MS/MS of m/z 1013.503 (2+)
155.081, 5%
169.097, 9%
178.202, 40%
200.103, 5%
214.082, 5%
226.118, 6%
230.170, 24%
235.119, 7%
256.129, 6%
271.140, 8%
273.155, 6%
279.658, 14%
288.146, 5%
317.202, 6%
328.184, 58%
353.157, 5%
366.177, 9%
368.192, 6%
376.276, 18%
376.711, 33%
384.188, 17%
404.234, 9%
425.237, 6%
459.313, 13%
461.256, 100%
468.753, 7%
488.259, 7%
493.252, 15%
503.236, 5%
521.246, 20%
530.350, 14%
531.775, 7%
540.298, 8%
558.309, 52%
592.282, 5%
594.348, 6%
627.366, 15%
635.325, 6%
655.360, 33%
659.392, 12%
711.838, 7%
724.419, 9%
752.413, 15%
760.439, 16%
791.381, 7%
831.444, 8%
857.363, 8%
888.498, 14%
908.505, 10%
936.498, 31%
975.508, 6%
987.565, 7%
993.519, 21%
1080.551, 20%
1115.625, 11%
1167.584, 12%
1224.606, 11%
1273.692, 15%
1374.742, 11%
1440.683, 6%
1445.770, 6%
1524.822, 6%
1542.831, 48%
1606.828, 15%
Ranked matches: unassigned
Observed mass: 2024.991 Da
Seems to contain ions of: [TMT6plex]-SSGPPPPSGSSGSEAAAGAAAPASQHPATGTGAVQTEAM[Oxidation]K[TMT6plex], 4+, precursor 1013.25. Ions: 376.276 is y1, 404.234 is b2, 461.256 is b3, 558.309 is b4, 594.348 is y3, 655.360 is b5, 752.413 is b6, 936.498 is b8, 993.519 is b9, 1080.551 is b10, 1167.584 is b11, 1224.606 is b12, 1440.683 is b14, 1606.828 is y14

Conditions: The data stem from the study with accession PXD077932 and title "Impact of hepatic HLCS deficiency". The sample was obtained from Mus musculus. The sample was digested using trypsin. Fragmentation: HCD; instrument: Orbitrap Fusion Lumos.